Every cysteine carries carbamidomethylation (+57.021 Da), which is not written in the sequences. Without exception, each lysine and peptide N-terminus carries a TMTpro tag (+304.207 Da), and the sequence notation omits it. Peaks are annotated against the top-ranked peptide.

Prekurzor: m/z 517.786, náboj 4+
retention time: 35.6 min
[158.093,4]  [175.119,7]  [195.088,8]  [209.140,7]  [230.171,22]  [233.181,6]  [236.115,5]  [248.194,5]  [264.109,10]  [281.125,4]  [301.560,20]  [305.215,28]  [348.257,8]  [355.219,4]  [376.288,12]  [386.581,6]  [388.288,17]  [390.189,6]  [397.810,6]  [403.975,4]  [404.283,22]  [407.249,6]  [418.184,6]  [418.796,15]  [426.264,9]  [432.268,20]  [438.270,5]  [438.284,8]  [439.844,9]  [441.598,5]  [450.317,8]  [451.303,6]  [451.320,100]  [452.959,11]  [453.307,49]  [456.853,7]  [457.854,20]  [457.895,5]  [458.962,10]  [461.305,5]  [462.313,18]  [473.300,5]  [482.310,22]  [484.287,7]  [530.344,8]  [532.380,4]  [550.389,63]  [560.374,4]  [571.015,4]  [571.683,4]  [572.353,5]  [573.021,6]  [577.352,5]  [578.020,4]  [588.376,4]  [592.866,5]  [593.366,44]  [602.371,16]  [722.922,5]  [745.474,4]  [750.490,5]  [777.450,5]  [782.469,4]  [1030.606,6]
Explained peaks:
| m/z | ion |
|---|---|
| 451.320 | y1 |
| 550.389 | y2 |
| 404.283 | b1 |
| 418.796 | b2 2+ |
| 532.380 | y2-H2O |
| 407.249 | y5-H3PO4 2+ |
| 484.287 | y7-H3PO4 2+ |
| 453.307 | b3-H3PO4 2+ |
| 530.344 | b5-H3PO4 2+ |
| 376.288 | a1 |
| 305.215 | tag ion |
ID: VKS(+79.97)PGS(+79.97)GHVK
Confidence: very strong
Not ruled out: nothing close
Chemical formula: C67[13C]21H151N17[15N]6O28P2
Share of listed intensity explained: 41%
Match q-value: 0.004
Measured neutral mass: 2067.115 Da

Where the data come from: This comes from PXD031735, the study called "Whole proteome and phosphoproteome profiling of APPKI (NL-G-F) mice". Material from Mus musculus was analysed. The sample: material: brain. The peptides result from digestion with trypsin. The peptide ions were fragmented by HCD; the mass spectrometer was Q Exactive HF.